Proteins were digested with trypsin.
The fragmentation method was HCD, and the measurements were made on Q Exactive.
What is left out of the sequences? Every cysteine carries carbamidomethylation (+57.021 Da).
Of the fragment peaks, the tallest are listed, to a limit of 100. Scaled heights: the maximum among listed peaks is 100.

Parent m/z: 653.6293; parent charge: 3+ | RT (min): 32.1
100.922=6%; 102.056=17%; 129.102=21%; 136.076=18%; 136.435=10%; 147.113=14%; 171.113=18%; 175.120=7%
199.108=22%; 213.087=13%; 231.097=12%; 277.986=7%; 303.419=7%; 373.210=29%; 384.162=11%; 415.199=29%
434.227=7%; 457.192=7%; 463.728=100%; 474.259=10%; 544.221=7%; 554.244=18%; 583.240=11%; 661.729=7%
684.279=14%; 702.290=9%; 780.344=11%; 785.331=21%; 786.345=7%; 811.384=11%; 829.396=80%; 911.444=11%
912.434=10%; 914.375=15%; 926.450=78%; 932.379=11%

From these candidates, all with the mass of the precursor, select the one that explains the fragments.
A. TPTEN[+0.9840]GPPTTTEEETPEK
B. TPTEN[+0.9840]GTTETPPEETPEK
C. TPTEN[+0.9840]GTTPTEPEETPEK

Which one? B, TPTEN[+0.9840]GTTETPPEETPEK.

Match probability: 0.95
Identified fragments:
| m/z | ion |
|---|---|
| 147.113 | y1 |
| 373.210 | y3 |
| 474.259 | y4 |
| 829.396 | y7 |
| 415.199 | y7++ |
| 926.450 | y8 |
| 463.728 | y8++ |
| 199.108 | b2 |
| 544.221 | b5 |
| 702.290 | b7 |
| 932.379 | b9 |
| 129.102 | y1-H2O |
| 811.384 | y7-H2O |
| 583.240 | b6-H2O |
| 684.279 | b7-H2O |
| 785.331 | b8-H2O |
| 914.375 | b9-H2O |
| 171.113 | a2 |
| 213.087 | internal TE-H2O |
| 231.097 | internal TE |
| 457.192 | internal PEET |
| 554.244 | internal PPEET |
| 102.056 | imm(E) |